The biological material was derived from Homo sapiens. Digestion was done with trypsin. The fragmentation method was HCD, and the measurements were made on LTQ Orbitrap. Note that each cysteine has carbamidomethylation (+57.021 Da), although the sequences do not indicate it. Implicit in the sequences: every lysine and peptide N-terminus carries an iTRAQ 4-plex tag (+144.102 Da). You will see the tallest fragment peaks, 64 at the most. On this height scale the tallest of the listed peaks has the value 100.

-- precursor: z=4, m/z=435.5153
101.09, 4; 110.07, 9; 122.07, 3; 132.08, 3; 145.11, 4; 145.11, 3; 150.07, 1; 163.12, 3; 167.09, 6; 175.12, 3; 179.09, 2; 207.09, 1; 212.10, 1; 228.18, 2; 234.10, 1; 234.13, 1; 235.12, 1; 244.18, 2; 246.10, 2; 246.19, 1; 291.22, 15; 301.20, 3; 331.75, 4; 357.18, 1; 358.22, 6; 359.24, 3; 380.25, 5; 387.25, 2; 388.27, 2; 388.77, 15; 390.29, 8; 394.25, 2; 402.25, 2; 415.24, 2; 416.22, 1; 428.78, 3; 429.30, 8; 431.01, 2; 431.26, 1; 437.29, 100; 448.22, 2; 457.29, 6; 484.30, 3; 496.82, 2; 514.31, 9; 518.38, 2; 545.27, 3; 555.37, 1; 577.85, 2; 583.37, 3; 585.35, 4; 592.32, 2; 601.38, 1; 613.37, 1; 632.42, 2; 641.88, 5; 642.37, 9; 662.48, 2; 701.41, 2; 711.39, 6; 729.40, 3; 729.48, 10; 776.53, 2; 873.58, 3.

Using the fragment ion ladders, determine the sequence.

Precursor m/z = 435.5153, charge = 4+, neutral mass = 1738.032 Da.

y ladder, read from the C-terminal end, beginning with water plus a proton (19.018):
y1 291.22: +272.20 = K(+144.10)
y2 390.29: +99.07 = V
y3 662.48: +272.19 = K(+144.10)
y4 776.53: +114.05 = N
y5 873.58: +97.05 = P
Step from the final y ion to the whole peptide (MH+): 865.46 = a stretch of undetermined residues

From the N-terminus, the b series, with one proton (1.007) as its origin:
b1 244.18: +243.17 = V with the terminal +144.10
b2 358.22: +114.04 = N
b3 457.29: +99.07 = V
b4 514.31: +57.02 = G
b5 585.35: +71.04 = A
b6 642.37: +57.02 = G
b7 729.40: +87.03 = S

Between the cleavages of b 729.40 and y 873.58, by the precursor mass: 137.07 = H

The matched peptide reads VNVGAGSHPNKVK and has a calculated mass of 1738.022 Da.

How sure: 99%
Labelled peaks: 291.22 (y1 +K), 390.29 (y2 +V), 662.48 (y3 +K), 331.75 (y3++), 776.53 (y4 +N), 388.77 (y4++), 873.58 (y5 +P), 437.29 (y5++), 577.85 (y8++ +GSH), 613.37 (y9++ +A), 641.88 (y10++ +G), 244.18 (b1 +V), 358.22 (b2 +N), 457.29 (b3 +V), 514.31 (b4 +G), 585.35 (b5 +A), 642.37 (b6 +G), 729.40 (b7 +S), 380.25 (y4-NH3++), 428.78 (y5-NH3++), 711.39 (b7-H2O), 429.30 (a3), 701.41 (a7), 431.01 (p-H2O++++), 431.26 (p-NH3++++), 212.10 (internal PN), 235.12 (internal HP), 387.25 (internal NK), 484.30 (internal PNK), 583.37 (internal PNKV), 110.07 (immonium H)